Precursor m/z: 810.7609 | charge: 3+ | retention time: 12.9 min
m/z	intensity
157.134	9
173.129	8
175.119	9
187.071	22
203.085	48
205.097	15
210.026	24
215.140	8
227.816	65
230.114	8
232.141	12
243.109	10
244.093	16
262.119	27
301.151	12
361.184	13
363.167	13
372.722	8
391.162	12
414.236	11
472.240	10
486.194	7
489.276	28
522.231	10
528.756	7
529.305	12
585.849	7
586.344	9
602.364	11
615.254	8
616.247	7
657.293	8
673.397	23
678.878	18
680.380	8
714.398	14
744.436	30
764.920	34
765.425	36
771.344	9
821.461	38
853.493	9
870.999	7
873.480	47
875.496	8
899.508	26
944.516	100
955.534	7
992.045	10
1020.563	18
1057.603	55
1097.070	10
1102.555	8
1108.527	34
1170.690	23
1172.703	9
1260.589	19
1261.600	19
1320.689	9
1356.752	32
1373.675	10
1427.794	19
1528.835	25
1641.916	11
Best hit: FGGEGGQGVITAGEILAEAAIKEGR
Confidence in the match: very high
Mods: none | Elemental formula: C105H172N30O36 | Share of listed intensity explained: 72% | Measured neutral mass: 2429.261 Da | Residues whose order the peaks leave open: F1-G2, G6-Q7, G13-E14
Peak assignments: y1 = 175.119, int. GE = 187.071, b2 = 205.097, int. IT = 215.140, int. TAG = 230.114, y2 = 232.141, int. GGQ = 243.109, int. GGE = 244.093, b3 = 262.119, y3 = 361.184, a4 = 363.167, y7^2 = 372.722, b4 = 391.162, y4 = 489.276, y10^2 = 529.305, y11^2 = 585.849, y5 = 602.364, b7-H2O = 615.254, y6 = 673.397, y13^2 = 678.878, y14^2 = 714.398, y7 = 744.436, y15^2 = 764.920, y15^2 13C = 765.425, b9-H2O = 771.344, y16^2 = 821.461, y17^2 = 870.999, y8 = 873.480, y18^2 = 899.508, y9 = 944.516, y20^2 = 992.045, y21^2 = 1020.563, y10 = 1057.603, y11 = 1170.690, b14 = 1260.589, b14 13C = 1261.600, y13 = 1356.752, b15 = 1373.675, y14 = 1427.794, y15 = 1528.835, y16 = 1641.916

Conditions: The digestion used trypsin. The data come from Orbitrap Exploris 240.